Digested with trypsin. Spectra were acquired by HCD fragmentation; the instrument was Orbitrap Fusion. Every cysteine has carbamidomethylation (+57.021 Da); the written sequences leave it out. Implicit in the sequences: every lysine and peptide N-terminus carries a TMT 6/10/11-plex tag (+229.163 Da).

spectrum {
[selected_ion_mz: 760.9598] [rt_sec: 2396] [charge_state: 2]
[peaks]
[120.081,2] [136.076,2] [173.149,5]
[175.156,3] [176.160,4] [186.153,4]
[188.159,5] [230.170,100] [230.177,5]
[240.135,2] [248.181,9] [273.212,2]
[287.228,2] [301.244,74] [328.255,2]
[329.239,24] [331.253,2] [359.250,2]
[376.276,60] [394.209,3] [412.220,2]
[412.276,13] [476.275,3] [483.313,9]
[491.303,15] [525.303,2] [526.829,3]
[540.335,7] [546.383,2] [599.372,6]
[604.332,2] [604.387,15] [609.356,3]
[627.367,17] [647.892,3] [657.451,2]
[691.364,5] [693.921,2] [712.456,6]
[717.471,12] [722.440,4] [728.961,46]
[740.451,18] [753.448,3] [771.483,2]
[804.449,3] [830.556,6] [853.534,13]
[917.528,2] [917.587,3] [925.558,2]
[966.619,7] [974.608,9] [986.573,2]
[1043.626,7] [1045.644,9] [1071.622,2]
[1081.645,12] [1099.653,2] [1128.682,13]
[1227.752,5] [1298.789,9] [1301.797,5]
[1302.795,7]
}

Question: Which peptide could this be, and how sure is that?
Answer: VM[Oxidation]AGSLLLDK
Probability correct: 0.99
Not ruled out: nothing close

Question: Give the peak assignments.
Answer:
ion	m/z
y1	376.276
y2	491.303
y3	604.387
y4	717.471
y5	830.556
y6	917.587
y7	974.608
y8	1045.644
b1	329.239
b2	476.275
b4	604.332
b5	691.364
b6	804.449
b7	917.528
y1-NH3	359.250
y9-CH4SO	1128.682
b2-CH4SO	412.276
b3-CH4SO	483.313
b4-CH4SO	540.335
b5-CH4SO	627.367
b6-CH4SO	740.451
b7-CH4SO	853.534
b8-CH4SO	966.619
b9-CH4SO	1081.645
a1	301.244
precursor-CH4SO^2	728.961
cleaved tag	230.170

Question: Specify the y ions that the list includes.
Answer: y1, y2, y3, y4, y5, y6, y7 and y8.

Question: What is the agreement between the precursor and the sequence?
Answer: m/z (calc) = 760.9597; error = +0.1 ppm.

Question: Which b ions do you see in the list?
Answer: b1, b2, b4, b5, b6 and b7.

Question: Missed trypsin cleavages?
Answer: Missed cleavages: none.